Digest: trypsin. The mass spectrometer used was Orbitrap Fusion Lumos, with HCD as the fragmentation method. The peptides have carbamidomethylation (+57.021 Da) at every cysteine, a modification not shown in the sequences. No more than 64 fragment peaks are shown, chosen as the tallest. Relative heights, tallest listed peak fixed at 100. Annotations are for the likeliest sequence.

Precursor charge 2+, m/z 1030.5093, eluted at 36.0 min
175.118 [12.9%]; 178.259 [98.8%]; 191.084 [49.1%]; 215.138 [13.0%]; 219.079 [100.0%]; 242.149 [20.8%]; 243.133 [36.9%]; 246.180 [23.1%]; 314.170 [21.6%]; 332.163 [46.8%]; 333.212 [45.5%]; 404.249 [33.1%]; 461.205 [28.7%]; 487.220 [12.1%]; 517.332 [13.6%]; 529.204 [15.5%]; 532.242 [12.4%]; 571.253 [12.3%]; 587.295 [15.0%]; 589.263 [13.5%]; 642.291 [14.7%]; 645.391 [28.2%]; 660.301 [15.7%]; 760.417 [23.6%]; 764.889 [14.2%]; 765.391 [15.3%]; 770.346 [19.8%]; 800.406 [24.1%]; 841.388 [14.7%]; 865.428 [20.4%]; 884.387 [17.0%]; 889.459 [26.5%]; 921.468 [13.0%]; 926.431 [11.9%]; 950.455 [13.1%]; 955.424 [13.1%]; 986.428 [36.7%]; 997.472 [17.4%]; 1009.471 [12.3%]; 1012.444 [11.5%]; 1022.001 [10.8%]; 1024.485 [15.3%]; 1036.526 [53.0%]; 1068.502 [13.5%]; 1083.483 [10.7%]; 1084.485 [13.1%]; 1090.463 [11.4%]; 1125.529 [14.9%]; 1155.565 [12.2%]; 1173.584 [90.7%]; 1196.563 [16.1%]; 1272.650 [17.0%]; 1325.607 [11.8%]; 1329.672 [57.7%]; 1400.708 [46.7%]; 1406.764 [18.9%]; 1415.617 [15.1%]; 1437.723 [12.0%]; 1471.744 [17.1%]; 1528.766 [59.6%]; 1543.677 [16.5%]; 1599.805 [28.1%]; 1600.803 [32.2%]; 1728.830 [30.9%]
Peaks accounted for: y2 (246.180); y3 (333.212); y4 (404.249); y5 (517.332); y6 (645.391); y7 (760.417); y8 (889.459); y9 (1036.526); y10 (1173.584); y10++ (587.295); y11 (1272.650); y12 (1329.672); y13 (1400.708); y14 (1471.744); y15 (1528.766); y15++ (764.889); y16 (1599.805); y16++ (800.406); y18++ (921.468); b2 (219.079); b3 (332.163); b4 (461.205); b5 (532.242); b6 (589.263); b7 (660.301); b11 (1024.485); b14 (1415.617); b15 (1543.677); y10-H2O (1155.565); b6-H2O (571.253); b7-H2O (642.291); b9-H2O (770.346); a2 (191.084); p-NH3++ (1022.001); IE-CO internal (215.138); QL internal (242.149); IE internal (243.133); IEA internal (314.170); HFED internal (529.204); y15++ iso1 (765.391); y16 iso1 (1600.803)
Possible peptides: {"SMIEAGAAGVHFEDQLASVK": "99%"}
Modifications: none
Elemental formula: C89H142N24O30S
Monoisotopic mass: 2059.0044 Da
Error: -0.2 ppm
Share of listed intensity explained: 72%
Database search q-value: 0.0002
Residues the ladder does not order: S1-M2, V19-K20